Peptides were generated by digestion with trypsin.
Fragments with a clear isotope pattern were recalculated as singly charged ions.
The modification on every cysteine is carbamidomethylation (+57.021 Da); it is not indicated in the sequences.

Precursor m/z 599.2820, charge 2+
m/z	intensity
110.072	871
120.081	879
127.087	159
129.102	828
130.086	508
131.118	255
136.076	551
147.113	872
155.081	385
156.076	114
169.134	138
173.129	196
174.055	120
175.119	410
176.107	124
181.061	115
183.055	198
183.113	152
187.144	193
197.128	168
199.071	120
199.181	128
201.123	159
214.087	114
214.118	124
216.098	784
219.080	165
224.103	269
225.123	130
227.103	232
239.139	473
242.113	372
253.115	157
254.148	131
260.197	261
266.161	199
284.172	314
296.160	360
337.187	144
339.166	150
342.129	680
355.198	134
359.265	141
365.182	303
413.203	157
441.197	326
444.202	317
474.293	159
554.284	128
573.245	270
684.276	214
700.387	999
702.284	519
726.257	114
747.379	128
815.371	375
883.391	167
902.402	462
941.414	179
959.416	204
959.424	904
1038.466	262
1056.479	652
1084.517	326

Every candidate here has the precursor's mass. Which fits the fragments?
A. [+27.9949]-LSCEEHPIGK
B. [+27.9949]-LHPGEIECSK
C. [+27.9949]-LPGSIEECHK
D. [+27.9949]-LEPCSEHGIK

Answer: C

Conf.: 90%
Ions assigned: 110.07 H immonium, 129.10 y1-H2O, 130.09 y1-NH3, 147.11 y1, 224.10 int(PGS-H2O), 239.14 b2, 242.11 int(PGS), 266.16 y2-H2O, 284.17 y2, 296.16 b3, 355.20 int(PGSI), 365.18 b4-H2O, 444.20 y3, 573.25 y4, 684.28 y5-H2O, 702.28 y5, 815.37 y6, 902.40 y7, 941.41 y8-H2O, 959.42 y8, 1038.47 y9-H2O, 1056.48 y9